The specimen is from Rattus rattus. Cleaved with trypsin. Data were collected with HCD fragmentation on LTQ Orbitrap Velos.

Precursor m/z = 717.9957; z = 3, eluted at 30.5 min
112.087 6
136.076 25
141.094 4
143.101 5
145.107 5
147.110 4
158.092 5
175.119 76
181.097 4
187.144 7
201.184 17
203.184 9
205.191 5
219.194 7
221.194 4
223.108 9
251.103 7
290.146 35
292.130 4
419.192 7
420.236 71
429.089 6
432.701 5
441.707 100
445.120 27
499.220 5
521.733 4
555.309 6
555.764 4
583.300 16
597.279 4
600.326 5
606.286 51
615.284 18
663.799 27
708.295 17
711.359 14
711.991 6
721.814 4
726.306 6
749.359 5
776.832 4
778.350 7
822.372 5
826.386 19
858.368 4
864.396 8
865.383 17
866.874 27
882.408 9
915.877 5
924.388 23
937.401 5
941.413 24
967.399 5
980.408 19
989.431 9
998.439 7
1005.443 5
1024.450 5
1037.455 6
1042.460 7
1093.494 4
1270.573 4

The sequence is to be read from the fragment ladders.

Taking the precursor at m/z 717.9957 with its charge of 3+, we get a neutral mass of 2150.965 Da.

Start at 19.018 (water plus a proton) and follow the y series from the C-terminus:
y1 175.119: +156.101 = R
y2 290.146: +115.027 = D
y3 419.192: +129.046 = E
y 882.408: +463.216 = a gap that this step does not resolve
Subtracting the last y ion from MH+: 1269.56 = a gap that this step does not resolve

b series, reading in from the N-terminus, initial value a proton (1.007):
b1 420.236: +419.229 = D with the terminal +304.21
b2 583.300: +163.064 = Y
b3 711.359: +128.059 = Q
b4 826.386: +115.027 = D
b5 941.413: +115.027 = D
b6 1042.460: +101.047 = T
b8 1270.573: +228.113 = a gap that fits D + L/I, or E + V, or M + P (order open)

That gives (+304.21)-DYQDDT(228.113 Da)(463.216 Da)EDR; these steps do not settle the rest.

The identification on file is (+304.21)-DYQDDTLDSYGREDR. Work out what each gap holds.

Gap 228.113 -> LD (228.111)
Gap 463.216 -> SYGR (463.218)
Its calculated mass is 2150.966 Da, and the precursor gives 2150.965.

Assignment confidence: 0.99
Assigned peaks:
175.119 → y1
290.146 → y2
419.192 → y3
882.408 → y7
441.707 → y7^2
499.220 → y8^2
555.764 → y9^2
606.286 → y10^2
663.799 → y11^2
866.874 → y14^2
420.236 → b1
583.300 → b2
711.359 → b3
826.386 → b4
941.413 → b5
1042.460 → b6
1270.573 → b8
989.431 → b14^2
158.092 → y1-NH3
615.284 → y5-NH3
778.350 → y6-NH3
864.396 → y7-H2O
865.383 → y7-NH3
432.701 → y7-H2O^2
980.408 → y8-NH3
1093.494 → y9-NH3
597.279 → y10-H2O^2
776.832 → y13-NH3^2
924.388 → b5-NH3
1024.450 → b6-H2O
555.309 → a2
711.991 → p-H2O^3
223.108 → internal-SY-CO
251.103 → internal-SY
292.130 → internal-YQ
112.087 → imm R-NH3
136.076 → imm Y